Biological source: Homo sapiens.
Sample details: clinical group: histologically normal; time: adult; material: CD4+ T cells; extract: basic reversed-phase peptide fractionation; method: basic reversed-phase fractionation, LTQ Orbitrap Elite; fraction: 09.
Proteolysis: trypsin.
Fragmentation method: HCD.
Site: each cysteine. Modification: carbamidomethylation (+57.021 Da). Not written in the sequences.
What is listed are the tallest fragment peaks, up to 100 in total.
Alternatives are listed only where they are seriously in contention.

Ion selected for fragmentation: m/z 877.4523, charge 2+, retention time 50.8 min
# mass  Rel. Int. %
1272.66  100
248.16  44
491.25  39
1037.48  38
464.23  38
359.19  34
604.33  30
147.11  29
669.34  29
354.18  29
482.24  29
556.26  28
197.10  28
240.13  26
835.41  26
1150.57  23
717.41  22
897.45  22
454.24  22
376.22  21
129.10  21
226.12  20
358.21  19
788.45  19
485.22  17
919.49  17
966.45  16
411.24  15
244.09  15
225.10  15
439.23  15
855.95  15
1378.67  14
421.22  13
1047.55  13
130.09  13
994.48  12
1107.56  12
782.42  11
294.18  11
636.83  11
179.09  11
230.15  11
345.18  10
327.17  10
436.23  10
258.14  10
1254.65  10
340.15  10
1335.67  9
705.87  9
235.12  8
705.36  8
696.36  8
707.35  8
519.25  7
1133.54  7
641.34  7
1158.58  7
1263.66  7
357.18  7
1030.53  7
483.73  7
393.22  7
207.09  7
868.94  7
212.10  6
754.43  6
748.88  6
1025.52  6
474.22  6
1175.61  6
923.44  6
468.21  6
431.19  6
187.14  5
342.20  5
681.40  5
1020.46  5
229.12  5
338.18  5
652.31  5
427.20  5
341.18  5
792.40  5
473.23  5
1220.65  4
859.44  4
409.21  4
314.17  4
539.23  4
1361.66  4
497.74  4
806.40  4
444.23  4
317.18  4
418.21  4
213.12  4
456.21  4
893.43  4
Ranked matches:
1. (carb)-TLSHPQQMALLDQTK (very strong)
Elemental formula: C74H124N22O25S; Calculated mass: 1752.8829 Da; Error: +4.1 ppm; Intensity explained: 79%; Neutral mass: 1752.890 Da; Order not shown by the fragments: T1-L2
Peaks accounted for: 1272.66 [y11]; 248.16 [y2]; 491.25 [y4]; 1037.48 [b9]; 464.23 [b4-H2O]; 359.19 [y3-NH3]; 604.33 [y5]; 147.11 [y1]; 669.34 [internal-PQQMAL]; 354.18 [internal-PQQ]; 482.24 [b4]; 556.26 [internal-PQQMA]; 197.10 [internal-SH-CO]; 240.13 [b2-H2O]; 835.41 [b7]; 1150.57 [b10]; 717.41 [y6]; 454.24 [a4]; 376.22 [y3]; 129.10 [y1-H2O]; 226.12 [internal-PQ]; 358.21 [y3-H2O]; 788.45 [y7]; 485.22 [internal-PQQM]; 919.49 [y8]; 966.45 [b8]; 244.09 [internal-DQ]; 225.10 [internal-SH]; 1378.67 [b12]; 1047.55 [y9]; 130.09 [y1-NH3]; 636.83 [y11^2]; 230.15 [a2]; 345.18 [b3]; 327.17 [b3-H2O]; 258.14 [b2]; 1254.65 [y11-H2O]; 705.87 [y12^2 isotope]; 235.12 [internal-HP]; 705.36 [y12^2]; 696.36 [y12-H2O^2]; 707.35 [b6]; 519.25 [b9^2]; 1133.54 [b10-NH3]; 1158.58 [y10-NH3]; 1263.66 [b11]; 357.18 [internal-LDQ]; 1030.53 [y9-NH3]; 483.73 [b8^2]; 207.09 [internal-SH-H2O]; 868.94 [precursor-NH3^2]; 748.88 [y13^2]; 474.22 [y4-NH3]; 1175.61 [y10]; 342.20 [internal-LLD]; 1020.46 [b9-NH3]; 229.12 [internal-LD]; 338.18 [internal-LSH]; 473.23 [y4-H2O]; 1361.66 [b12-NH3]; 444.23 [internal-QMAL]; 317.18 [a3]; 418.21 [b7^2]